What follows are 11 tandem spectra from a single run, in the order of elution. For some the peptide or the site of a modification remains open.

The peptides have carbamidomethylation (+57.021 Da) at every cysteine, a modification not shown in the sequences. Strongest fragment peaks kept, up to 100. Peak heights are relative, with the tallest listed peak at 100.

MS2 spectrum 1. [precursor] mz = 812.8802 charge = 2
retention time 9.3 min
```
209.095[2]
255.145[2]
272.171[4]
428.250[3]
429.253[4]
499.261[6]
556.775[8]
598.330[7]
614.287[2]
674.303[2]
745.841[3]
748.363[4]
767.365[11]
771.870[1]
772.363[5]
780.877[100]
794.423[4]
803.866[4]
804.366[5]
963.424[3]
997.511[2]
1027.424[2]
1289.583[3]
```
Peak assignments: 255.145 = y2-NH3 | 272.171 = y2 | 499.261 = y8++ | 556.775 = y9++ | 598.330 = y5 | 614.287 = y10++ | 674.303 = y11-NH3++ | 780.877 = parent-CH4SO++ | 803.866 = parent-H2O++ | 804.366 = parent-NH3++ | 963.424 = b8-CH4SO | 997.511 = y8 | 1027.424 = b8 | 1289.583 = b11-CH4SO
Candidates:
- M[Oxidation]LHDN[Deamidated]RNEPTQPR (confidence 80%)

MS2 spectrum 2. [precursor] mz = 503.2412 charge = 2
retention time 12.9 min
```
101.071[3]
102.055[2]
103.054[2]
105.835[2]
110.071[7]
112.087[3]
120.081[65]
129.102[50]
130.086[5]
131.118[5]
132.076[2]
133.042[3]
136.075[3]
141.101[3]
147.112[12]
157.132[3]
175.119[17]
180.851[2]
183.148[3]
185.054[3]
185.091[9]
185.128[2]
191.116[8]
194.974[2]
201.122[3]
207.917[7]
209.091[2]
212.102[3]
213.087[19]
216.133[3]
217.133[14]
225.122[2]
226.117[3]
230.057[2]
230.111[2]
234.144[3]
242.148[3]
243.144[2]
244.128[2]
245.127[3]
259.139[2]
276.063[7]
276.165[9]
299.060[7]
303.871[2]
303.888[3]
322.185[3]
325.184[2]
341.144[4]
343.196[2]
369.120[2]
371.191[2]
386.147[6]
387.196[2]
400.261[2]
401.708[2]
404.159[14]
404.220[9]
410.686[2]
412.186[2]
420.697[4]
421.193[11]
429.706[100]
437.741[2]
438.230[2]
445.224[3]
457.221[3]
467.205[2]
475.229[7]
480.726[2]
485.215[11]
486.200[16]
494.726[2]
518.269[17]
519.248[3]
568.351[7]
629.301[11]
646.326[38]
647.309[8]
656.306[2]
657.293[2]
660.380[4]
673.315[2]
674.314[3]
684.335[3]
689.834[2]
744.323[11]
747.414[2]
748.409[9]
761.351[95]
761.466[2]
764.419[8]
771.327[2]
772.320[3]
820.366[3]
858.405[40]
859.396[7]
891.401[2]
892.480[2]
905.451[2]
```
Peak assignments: 101.071 = immonium Q | 112.087 = immonium R-NH3 | 120.081 = immonium F | 175.119 = y1 | 185.091 = PN[Deamidated]-CO internal | 212.102 = QT-H2O internal | 213.087 = PN[Deamidated] internal | 217.133 = a2 | 230.111 = QT internal | 245.127 = b2 | 259.139 = y2-NH3 | 276.165 = y2 | 341.144 = PN[Deamidated]Q internal | 387.196 = y3-NH3 | 404.220 = y3 | 420.697 = y7-H2O++ | 421.193 = y7-NH3++ | 429.706 = y7++ | 494.726 = parent-NH3++ | 518.269 = y4 | 629.301 = y5-NH3 | 646.326 = y5 | 744.323 = y6-NH3 | 761.351 = y6 | 858.405 = y7
Candidates:
- FPN[Deamidated]QNQTR (confidence 80%)
- FPNQ[Deamidated]NQTR (confidence 15%)
These differ only in where the modification sits.
Protein's organism: Homo sapiens

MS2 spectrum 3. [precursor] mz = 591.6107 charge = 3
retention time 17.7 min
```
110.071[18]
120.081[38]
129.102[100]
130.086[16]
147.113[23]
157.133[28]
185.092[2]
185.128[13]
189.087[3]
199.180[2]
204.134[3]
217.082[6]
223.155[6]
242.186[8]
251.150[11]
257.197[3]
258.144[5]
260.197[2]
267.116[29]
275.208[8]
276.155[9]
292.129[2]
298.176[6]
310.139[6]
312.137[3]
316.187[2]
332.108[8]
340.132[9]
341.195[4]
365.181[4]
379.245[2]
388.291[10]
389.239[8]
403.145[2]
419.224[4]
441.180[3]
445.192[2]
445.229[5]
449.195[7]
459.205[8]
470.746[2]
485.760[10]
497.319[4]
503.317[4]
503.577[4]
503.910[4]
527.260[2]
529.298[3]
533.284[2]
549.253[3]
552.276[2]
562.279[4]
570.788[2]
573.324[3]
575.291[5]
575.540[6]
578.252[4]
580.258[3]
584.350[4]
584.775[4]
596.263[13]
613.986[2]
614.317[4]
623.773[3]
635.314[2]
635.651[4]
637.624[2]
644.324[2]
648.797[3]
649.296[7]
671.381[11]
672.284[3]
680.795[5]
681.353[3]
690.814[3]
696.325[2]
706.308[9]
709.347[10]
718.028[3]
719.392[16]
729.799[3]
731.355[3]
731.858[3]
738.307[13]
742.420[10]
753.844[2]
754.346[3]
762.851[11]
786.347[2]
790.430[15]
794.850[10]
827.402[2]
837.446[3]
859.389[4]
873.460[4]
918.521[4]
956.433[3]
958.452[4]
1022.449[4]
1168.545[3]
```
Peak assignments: 110.071 = immonium H | 129.102 = y1-H2O | 130.086 = y1-NH3 | 147.113 = y1 | 157.133 = a2 | 185.128 = b2 | 204.134 = y2 | 341.195 = y3 | 580.258 = y9++ | 614.317 = b6 | 623.773 = y10++ | 648.797 = y11-CH4SO++ | 680.795 = y11++ | 696.325 = y6 | 706.308 = y12-CH4SO++ | 729.799 = y12-NH3++ | 738.307 = y12++ | 762.851 = y13-CH4SO++ | 794.850 = y13++ | 859.389 = y7 | 958.452 = y8-CH4SO | 1022.449 = y8
Candidates:
- ALLN[Deamidated]NSHYYHM[Oxidation]AHGK (confidence 95%)
Error: +0.1 ppm | Protein's organism: Homo sapiens

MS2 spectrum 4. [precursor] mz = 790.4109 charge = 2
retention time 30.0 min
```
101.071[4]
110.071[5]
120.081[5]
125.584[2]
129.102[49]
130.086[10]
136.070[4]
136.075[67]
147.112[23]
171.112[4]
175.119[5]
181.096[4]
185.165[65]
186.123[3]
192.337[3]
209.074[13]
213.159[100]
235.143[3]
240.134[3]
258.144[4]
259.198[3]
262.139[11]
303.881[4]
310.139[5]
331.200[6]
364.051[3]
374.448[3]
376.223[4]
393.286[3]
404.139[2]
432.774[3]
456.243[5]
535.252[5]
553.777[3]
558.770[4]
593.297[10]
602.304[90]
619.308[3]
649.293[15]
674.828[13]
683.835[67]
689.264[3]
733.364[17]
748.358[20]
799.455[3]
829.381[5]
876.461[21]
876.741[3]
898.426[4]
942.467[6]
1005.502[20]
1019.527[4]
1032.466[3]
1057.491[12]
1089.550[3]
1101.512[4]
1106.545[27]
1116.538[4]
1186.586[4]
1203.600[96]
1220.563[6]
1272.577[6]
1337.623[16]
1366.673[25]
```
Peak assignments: 129.102 = y1-H2O | 130.086 = y1-NH3 | 136.075 = immonium Y | 147.112 = y1 | 185.165 = a2 | 213.159 = b2 | 240.134 = EK-H2O internal | 258.144 = EK internal | 262.139 = y2 | 376.223 = b3 | 456.243 = PTEK internal | 535.252 = y4 | 553.777 = y9++ | 593.297 = y10-H2O++ | 602.304 = y10++ | 649.293 = y5 | 674.828 = y11-H2O++ | 683.835 = y11++ | 733.364 = y12++ | 748.358 = y6 | 876.461 = y7 | 1005.502 = y8 | 1106.545 = y9 | 1186.586 = b10-H2O | 1203.600 = y10 | 1366.673 = y11
Candidates:
- IVYPTEKVNCLDK picked at isotope +1 (confidence 99%)
Protein's organism: Homo sapiens

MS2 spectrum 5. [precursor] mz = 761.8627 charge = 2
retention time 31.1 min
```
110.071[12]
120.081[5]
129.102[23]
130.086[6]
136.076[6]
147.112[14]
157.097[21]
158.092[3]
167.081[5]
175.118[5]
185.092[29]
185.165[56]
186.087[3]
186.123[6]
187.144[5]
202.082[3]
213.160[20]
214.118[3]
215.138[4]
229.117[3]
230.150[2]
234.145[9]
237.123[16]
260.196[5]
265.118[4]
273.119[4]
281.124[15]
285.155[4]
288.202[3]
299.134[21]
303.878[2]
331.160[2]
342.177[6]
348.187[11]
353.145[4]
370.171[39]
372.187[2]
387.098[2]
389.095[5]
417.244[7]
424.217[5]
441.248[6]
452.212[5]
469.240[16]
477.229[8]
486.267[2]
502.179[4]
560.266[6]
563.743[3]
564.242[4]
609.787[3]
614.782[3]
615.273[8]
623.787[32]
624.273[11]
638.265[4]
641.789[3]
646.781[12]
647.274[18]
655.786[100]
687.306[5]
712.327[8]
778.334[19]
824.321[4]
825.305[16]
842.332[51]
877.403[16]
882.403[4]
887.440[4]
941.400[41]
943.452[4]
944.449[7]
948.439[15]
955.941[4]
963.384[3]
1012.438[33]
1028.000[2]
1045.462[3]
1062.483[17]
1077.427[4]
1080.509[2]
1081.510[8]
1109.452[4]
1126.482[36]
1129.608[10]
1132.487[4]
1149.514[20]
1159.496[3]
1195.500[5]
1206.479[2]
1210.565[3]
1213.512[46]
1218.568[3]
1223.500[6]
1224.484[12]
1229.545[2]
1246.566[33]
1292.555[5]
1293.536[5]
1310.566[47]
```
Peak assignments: 129.102 = y1-H2O | 130.086 = y1-NH3 | 147.112 = y1 | 157.097 = PS-CO internal | 158.092 = NA-CO internal | 167.081 = PS-H2O internal | 185.092 = PS internal | 185.165 = a2 | 186.087 = NA internal | 202.082 = SN internal | 213.160 = b2 | 234.145 = y2 | 273.119 = SNA internal | 281.124 = PSN-H2O internal | 285.155 = NAV internal | 299.134 = PSN internal | 331.160 = y3-NH3 | 348.187 = y3 | 370.171 = PSNA internal | 372.187 = SNAV internal | 469.240 = PSNAV internal | 477.229 = y4 | 560.266 = y5-CH4SO | 563.743 = y9++ | 564.242 = y9++ M+1 | 623.787 = y11-CH4SO++ | 646.781 = y11-H2O++ | 647.274 = y11-NH3++ | 655.786 = y11++ | 687.306 = PSNAVW[Dioxidation] internal | 712.327 = y12++ | 778.334 = y6-CH4SO | 824.321 = y6-H2O | 825.305 = y6-NH3 | 842.332 = y6 | 877.403 = y7-CH4SO | 941.400 = y7 | 948.439 = y8-CH4SO | 1012.438 = y8 | 1062.483 = y9-CH4SO | 1109.452 = y9-NH3 | 1126.482 = y9 | 1149.514 = y10-CH4SO | 1195.500 = y10-H2O | 1213.512 = y10 | 1246.566 = y11-CH4SO | 1292.555 = y11-H2O | 1293.536 = y11-NH3 | 1310.566 = y11
Candidates:
- VLPSNAVW[Dioxidation]M[Oxidation]ENSK (confidence 90%)
Error: -1.6 ppm | Protein's organism: Homo sapiens

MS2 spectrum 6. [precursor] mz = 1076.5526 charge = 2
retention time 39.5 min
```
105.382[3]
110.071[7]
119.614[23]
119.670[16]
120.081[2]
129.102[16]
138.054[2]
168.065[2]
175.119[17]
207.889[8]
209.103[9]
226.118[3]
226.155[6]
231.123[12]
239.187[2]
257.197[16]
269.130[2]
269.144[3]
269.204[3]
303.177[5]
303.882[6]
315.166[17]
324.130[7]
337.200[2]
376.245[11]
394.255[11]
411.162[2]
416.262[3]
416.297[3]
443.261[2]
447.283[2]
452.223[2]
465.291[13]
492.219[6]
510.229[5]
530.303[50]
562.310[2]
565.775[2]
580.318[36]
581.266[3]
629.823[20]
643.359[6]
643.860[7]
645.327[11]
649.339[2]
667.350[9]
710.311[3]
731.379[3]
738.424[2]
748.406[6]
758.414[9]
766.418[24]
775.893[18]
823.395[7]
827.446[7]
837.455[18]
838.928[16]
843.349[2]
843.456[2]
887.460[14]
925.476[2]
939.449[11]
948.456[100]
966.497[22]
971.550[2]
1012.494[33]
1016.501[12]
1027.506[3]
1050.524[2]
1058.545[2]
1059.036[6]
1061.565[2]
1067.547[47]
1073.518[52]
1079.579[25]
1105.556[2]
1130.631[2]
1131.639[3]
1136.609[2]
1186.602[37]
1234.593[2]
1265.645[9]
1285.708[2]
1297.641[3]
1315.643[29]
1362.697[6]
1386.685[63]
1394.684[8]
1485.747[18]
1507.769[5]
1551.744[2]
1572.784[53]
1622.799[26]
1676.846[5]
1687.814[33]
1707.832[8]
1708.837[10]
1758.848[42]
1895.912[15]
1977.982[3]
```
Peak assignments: 110.071 = immonium H | 175.119 = y1 | 209.103 = HA internal | 239.187 = b2-H2O | 257.197 = b2 | 303.177 = y2 | 324.130 = HAD internal | 337.200 = KHA internal | 376.245 = b3-H2O | 394.255 = b3 | 411.162 = HADS internal | 416.262 = y3 | 447.283 = b4-H2O | 452.223 = KHAD internal | 465.291 = b4 | 530.303 = y4 | 562.310 = b5-H2O | 580.318 = b5 | 645.327 = y5 | 649.339 = b6-H2O | 667.350 = b6 | 738.424 = a7 | 748.406 = b7-H2O | 758.414 = y6 | 766.418 = b7 | 837.455 = b8 | 887.460 = y7 | 939.449 = y17-H2O++ | 948.456 = y17++ | 966.497 = b9 | 1012.494 = y18++ | 1016.501 = y8 | 1061.565 = b10-H2O | 1067.547 = parent-H2O++ | 1073.518 = y9 | 1079.579 = b10 | 1136.609 = b11 | 1186.602 = y10 | 1265.645 = b12 | 1297.641 = y11-H2O | 1315.643 = y11 | 1386.685 = y12 | 1394.684 = b13 | 1485.747 = y13 | 1507.769 = b14 | 1572.784 = y14 | 1622.799 = b15 | 1687.814 = y15 | 1758.848 = y16 | 1895.912 = y17 | 1977.982 = b18
Candidates:
- KKHADSVAELGEQ[Deamidated]IDNLQR (confidence 99%)
Error: -0.6 ppm

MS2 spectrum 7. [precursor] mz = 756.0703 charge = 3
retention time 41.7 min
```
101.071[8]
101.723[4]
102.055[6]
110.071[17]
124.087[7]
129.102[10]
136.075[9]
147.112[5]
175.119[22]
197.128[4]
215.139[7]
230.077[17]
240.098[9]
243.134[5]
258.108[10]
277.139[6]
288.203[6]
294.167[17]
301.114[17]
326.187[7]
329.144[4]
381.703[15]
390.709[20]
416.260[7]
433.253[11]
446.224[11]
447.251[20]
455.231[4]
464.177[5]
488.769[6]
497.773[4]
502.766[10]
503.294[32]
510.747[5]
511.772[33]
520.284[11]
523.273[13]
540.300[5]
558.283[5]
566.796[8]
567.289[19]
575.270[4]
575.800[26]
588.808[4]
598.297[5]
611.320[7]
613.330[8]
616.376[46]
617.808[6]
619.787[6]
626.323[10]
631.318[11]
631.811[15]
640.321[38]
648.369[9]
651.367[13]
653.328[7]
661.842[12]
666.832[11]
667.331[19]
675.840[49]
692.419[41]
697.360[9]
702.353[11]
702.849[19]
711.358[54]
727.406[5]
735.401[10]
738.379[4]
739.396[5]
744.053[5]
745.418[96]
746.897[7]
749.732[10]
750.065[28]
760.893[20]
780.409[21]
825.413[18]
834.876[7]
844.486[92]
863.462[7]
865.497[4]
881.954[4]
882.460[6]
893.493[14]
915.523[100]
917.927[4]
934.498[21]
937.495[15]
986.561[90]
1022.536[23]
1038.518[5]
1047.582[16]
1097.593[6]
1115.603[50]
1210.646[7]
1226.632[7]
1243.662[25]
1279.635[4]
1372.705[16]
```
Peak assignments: 101.071 = immonium Q | 102.055 = immonium E | 110.071 = immonium H | 175.119 = y1 | 215.139 = EI-CO internal | 240.098 = EQ-H2O internal | 243.134 = EI internal | 258.108 = EQ internal | 277.139 = b2-NH3 | 288.203 = y2 | 294.167 = b2 | 326.187 = b5++ | 329.144 = QEA internal | 381.703 = b6-H2O++ | 390.709 = b6++ | 416.260 = y3 | 447.251 = b7++ | 502.766 = b8-H2O++ | 503.294 = y4 | 511.772 = b8++ | 523.273 = b4 | 566.796 = b9-H2O++ | 567.289 = b9-NH3++ | 575.800 = b9++ | 613.330 = y11-H2O++ | 616.376 = y5 | 631.318 = b10-H2O++ | 631.811 = b10-NH3++ | 640.321 = b10++ | 651.367 = b5 | 666.832 = b11-H2O++ | 667.331 = b11-NH3++ | 675.840 = b11++ | 702.353 = b12-H2O++ | 702.849 = b12-NH3++ | 711.358 = b12++ | 727.406 = y6-H2O | 745.418 = y6 | 749.732 = parent-H2O+++ | 750.065 = parent-NH3+++ | 760.893 = b13++ | 780.409 = b6 | 825.413 = b14++ | 844.486 = y7 | 865.497 = a7 | 881.954 = b15++ | 882.460 = b15++ M+1 | 893.493 = b7 | 915.523 = y8 | 986.561 = y9 | 1022.536 = b8 | 1097.593 = y10-H2O | 1115.603 = y10 | 1226.632 = y11-NH3 | 1243.662 = y11 | 1279.635 = b10 | 1372.705 = y12
Candidates:
- HRTQKEIEQEAAVELSQLR picked at isotope +1 (confidence 99%)
Protein's organism: Homo sapiens

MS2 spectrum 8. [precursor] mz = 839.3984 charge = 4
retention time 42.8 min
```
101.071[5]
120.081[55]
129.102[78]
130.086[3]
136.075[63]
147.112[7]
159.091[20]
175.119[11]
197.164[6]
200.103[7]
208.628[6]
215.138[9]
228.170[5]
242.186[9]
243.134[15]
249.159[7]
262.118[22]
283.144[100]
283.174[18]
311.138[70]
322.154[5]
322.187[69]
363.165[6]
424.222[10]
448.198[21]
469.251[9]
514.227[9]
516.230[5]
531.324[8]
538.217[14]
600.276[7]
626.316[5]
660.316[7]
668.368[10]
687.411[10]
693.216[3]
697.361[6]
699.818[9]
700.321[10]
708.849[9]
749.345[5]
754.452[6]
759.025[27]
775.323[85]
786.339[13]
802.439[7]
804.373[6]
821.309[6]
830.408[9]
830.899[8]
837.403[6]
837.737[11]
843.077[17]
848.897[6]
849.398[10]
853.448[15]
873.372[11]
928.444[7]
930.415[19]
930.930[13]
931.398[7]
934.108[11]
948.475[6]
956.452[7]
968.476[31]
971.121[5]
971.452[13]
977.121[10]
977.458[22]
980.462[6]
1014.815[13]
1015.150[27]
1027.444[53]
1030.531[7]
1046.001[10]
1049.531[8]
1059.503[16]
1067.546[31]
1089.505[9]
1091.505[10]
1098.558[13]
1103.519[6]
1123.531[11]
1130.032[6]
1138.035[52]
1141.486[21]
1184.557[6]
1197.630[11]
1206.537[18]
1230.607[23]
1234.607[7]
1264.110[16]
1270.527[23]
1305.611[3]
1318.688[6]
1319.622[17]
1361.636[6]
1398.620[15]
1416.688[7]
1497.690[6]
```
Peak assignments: 101.071 = immonium Q | 120.081 = immonium F | 136.075 = immonium Y | 175.119 = y1 | 200.103 = AQ internal | 215.138 = IE-CO internal | 228.170 = VK internal | 243.134 = IE internal | 283.144 = a2 | 283.174 = PGK internal | 311.138 = b2 | 322.187 = y2 | 363.165 = YAQ internal | 424.222 = b3 | 514.227 = y9++ | 600.276 = y4 | 699.818 = y12++ | 700.321 = y12++ M+1 | 749.345 = y13++ | 786.339 = y6 | 804.373 = y14-H2O++ | 843.077 = y23+++ | 848.897 = y15++ | 849.398 = y15++ M+1 | 873.372 = y7 | 928.444 = b17++ | 934.108 = y26+++ | 971.452 = y17-NH3++ | 977.121 = y27+++ | 977.458 = y27+++ M+1 | 1014.815 = y28+++ | 1015.150 = y28+++ M+1 | 1027.444 = y9 | 1091.505 = b10-NH3 | 1141.486 = y10 | 1264.110 = y23++ | 1270.527 = y11 | 1319.622 = y24-H2O++ | 1398.620 = y12 | 1497.690 = y13
Candidates:
- FYIEGSEPGKQGTVYAQVKENPGSGEYDFR picked at isotope +2 (confidence 95%)
Protein's organism: Homo sapiens

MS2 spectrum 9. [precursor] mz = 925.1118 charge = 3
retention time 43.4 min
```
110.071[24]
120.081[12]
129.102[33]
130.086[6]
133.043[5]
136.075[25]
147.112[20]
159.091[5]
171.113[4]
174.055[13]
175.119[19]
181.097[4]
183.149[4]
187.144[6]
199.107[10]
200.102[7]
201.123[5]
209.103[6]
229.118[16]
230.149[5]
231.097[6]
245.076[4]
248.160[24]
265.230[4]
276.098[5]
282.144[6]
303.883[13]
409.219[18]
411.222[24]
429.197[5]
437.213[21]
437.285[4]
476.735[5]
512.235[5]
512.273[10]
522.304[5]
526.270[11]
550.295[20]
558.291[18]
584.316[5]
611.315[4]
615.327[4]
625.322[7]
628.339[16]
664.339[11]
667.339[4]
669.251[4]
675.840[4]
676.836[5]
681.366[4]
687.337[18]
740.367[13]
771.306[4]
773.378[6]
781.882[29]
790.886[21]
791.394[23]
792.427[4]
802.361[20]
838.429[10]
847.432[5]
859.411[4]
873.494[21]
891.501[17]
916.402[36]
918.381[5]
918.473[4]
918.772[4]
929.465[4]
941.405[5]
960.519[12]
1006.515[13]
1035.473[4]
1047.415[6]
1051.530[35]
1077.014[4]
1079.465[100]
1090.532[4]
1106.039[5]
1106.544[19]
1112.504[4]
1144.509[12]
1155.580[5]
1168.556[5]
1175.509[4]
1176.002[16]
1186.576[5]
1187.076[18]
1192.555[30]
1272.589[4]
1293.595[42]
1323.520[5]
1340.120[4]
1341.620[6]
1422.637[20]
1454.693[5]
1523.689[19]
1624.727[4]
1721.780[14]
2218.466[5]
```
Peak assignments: 110.071 = immonium H | 120.081 = immonium F | 129.102 = y1-H2O | 130.086 = y1-NH3 | 133.043 = immonium C(cam) | 136.075 = immonium Y | 147.112 = y1 | 171.113 = PT-CO internal | 181.097 = PT-H2O internal | 199.107 = PT internal | 201.123 = a2 | 209.103 = AH internal | 229.118 = b2 | 230.149 = y2-H2O | 231.097 = TE internal | 245.076 = DE internal | 248.160 = y2 | 282.144 = b3-H2O | 409.219 = a4 | 411.222 = y3 | 429.197 = PTTE internal | 437.213 = b4 | 522.304 = a5 | 526.270 = b9++ | 550.295 = b5 | 558.291 = y4 | 625.322 = b11++ | 664.339 = b6 | 667.339 = b12-NH3++ | 675.840 = b12++ | 687.337 = y5 | 740.367 = b13++ | 781.882 = b14-H2O++ | 790.886 = b14++ | 791.394 = b14++ M+1 | 792.427 = b7 | 802.361 = y6 | 838.429 = b15-H2O++ | 847.432 = b15++ | 873.494 = b8-H2O | 891.501 = b8 | 916.402 = y7 | 918.772 = parent-H2O+++ | 941.405 = y15++ | 1051.530 = b9 | 1079.465 = y8 | 1168.556 = y19++ | 1175.509 = y9-NH3 | 1192.555 = y9 | 1272.589 = y21++ | 1293.595 = y10 | 1422.637 = y11 | 1523.689 = y12 | 1624.727 = y13 | 1721.780 = y14
Candidates:
- IDAHLNKVCPTTETIYNDEFYTK picked at isotope +1 (confidence 99%)
Protein's organism: Homo sapiens

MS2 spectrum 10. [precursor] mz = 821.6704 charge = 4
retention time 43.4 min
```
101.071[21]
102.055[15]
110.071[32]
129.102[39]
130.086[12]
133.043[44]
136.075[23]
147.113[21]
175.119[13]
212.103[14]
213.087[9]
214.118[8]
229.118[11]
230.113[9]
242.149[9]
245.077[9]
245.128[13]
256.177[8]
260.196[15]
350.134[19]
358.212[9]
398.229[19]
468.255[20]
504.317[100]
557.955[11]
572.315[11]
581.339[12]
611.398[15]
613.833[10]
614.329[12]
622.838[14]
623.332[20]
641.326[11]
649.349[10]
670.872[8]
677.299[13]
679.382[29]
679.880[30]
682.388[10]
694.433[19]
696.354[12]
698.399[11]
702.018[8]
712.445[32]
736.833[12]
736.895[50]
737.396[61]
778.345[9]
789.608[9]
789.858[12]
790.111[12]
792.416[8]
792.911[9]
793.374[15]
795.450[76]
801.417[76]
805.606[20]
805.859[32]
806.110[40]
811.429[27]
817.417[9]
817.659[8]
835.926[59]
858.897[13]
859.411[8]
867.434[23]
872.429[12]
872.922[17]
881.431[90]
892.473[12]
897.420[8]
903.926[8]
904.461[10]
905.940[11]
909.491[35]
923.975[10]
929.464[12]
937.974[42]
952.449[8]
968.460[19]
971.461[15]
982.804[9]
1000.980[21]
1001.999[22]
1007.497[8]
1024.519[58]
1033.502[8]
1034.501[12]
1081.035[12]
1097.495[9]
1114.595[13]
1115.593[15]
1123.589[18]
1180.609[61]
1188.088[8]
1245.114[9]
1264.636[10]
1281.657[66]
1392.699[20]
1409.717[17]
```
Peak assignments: 101.071 = immonium Q | 110.071 = immonium H | 129.102 = y1-H2O | 130.086 = y1-NH3 | 133.043 = immonium C(cam) | 136.075 = immonium Y | 147.113 = y1 | 212.103 = NP internal | 213.087 = PN[Deamidated] internal | 229.118 = LD internal | 230.113 = QT internal | 242.149 = IQ internal | 245.128 = PF internal | 260.196 = y2 | 358.212 = PFI internal | 398.229 = y7++ | 504.317 = y4 | 611.398 = b5 | 614.329 = b11-H2O++ | 623.332 = b11++ | 641.326 = y12++ | 649.349 = PGHPFI internal | 670.872 = b12-H2O++ | 679.880 = b12++ | 694.433 = b6-H2O | 696.354 = y13-H2O++ | 698.399 = y6 | 702.018 = b18+++ | 712.445 = b6 | 792.416 = b14-H2O++ | 792.911 = b14-H2O++ M+1 | 795.450 = y7 | 801.417 = b14++ | 817.417 = parent-NH3++++ | 872.429 = b15-H2O++ | 872.922 = b15-NH3++ | 881.431 = b15++ | 892.473 = y8-NH3 | 905.940 = y16++ | 909.491 = y8 | 929.464 = b16-NH3++ | 937.974 = b16++ | 1001.999 = b17++ | 1007.497 = y9-NH3 | 1024.519 = y9 | 1081.035 = b19++ | 1123.589 = y10 | 1180.609 = y11 | 1188.088 = b21++ | 1245.114 = b22++ | 1264.636 = y12-NH3 | 1281.657 = y12 | 1392.699 = y13-NH3 | 1409.717 = y13
Candidates:
- LRNKVTPN[Deamidated]GYTLDQCIQTGVDNPGHPFIK (confidence 50%)
- LRNKVTPNGYTLDQ[Deamidated]CIQTGVDNPGHPFIK (confidence 45%)
These differ only in where the modification sits.
Protein's organism: Homo sapiens

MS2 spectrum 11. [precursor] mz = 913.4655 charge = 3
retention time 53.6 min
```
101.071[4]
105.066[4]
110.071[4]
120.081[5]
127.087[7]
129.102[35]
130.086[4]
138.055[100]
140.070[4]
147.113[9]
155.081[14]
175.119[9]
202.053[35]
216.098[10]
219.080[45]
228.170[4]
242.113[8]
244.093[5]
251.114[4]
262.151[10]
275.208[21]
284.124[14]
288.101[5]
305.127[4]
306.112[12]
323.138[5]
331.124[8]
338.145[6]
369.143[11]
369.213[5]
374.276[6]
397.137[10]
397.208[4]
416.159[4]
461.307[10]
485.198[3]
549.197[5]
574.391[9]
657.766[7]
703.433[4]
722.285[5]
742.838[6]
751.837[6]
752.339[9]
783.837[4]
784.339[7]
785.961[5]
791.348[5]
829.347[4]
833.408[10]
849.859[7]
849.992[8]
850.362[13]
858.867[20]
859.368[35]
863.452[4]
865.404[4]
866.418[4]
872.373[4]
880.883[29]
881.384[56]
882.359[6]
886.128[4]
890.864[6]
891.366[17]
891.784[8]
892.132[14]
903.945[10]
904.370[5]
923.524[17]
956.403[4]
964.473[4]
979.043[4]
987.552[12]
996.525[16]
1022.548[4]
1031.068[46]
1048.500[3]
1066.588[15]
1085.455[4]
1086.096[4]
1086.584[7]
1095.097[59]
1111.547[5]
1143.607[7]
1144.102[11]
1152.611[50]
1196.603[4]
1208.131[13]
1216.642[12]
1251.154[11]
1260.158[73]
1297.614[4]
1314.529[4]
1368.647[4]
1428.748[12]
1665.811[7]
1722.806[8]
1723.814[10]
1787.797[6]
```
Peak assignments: 101.071 = immonium Q | 120.081 = immonium F | 129.102 = y1-H2O | 130.086 = y1-NH3 | 147.113 = y1 | 155.081 = b2-CH4SO | 216.098 = SQ internal | 219.080 = b2 | 228.170 = VK internal | 242.113 = b3-CH4SO | 244.093 = QD internal | 275.208 = y2 | 288.101 = b3-H2O | 306.112 = b3 | 331.124 = SQD internal | 374.276 = y3 | 416.159 = b4-H2O | 461.307 = y4 | 485.198 = b5-CH4SO | 549.197 = b5 | 574.391 = y5 | 703.433 = y6 | 785.961 = y13++ | 849.992 = y14++ | 923.524 = y15++ | 979.043 = y16-NH3++ | 987.552 = y16++ | 1022.548 = y17-NH3++ | 1031.068 = y17++ | 1066.588 = y18++ | 1086.096 = y19-H2O++ | 1086.584 = y19-NH3++ | 1095.097 = y19++ | 1143.607 = y20-H2O++ | 1144.102 = y20-NH3++ | 1152.611 = y20++ | 1208.131 = y21-NH3++ | 1216.642 = y21++ | 1251.154 = y22-H2O++ | 1260.158 = y22++
Candidates:
- AM[Oxidation]SQDGASQFQEVIRQELELSVKK picked at isotope +1 (confidence 99%)
Protein's organism: Homo sapiens

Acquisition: Origin (species): Homo sapiens. The sample: material: right atrium biopsy; clinical group: mitral valve regurgitation; fraction: 1. The sample was digested using trypsin. Recorded with HCD fragmentation (instrument: Q Exactive).